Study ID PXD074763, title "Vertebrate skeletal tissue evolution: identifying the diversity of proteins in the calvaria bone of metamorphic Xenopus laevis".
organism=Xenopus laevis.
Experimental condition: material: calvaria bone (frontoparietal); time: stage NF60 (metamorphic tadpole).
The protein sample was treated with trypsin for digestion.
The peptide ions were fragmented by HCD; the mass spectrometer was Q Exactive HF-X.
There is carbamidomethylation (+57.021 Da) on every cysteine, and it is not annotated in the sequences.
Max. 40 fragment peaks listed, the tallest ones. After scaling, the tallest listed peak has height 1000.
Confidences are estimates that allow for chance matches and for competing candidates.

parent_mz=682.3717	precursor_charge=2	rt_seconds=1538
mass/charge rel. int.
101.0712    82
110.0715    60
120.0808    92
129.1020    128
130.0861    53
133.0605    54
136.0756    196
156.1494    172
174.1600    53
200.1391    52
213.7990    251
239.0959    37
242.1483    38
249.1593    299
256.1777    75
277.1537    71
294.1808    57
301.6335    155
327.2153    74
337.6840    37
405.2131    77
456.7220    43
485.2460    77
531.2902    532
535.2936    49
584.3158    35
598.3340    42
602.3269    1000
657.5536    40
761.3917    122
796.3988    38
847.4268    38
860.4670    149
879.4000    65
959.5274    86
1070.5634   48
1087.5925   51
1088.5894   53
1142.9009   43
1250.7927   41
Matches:
- YIQVVYLHSNK - 99%
Modified residues: none; Calculated mass: 1362.7296 Da; Backbone bonds with an ion: 6 of 10; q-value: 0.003; From protein: Decorin (dcn.S, Q6GNX8); Organism: Xenopus laevis; Neutral mass: 1362.729 Da
Matched peaks:
y4	485.25
y5	598.33
y6	761.39
y7	860.47
y8	959.53
y9	1087.59
b2	277.15
b3	405.21
y1-H2O	129.10
y1-NH3	130.09
y9-NH3	1070.56
y9-H2O++	535.29
a2	249.16
imm. Q	101.07
imm. H	110.07
imm. Y	136.08
y9 iso1	1088.59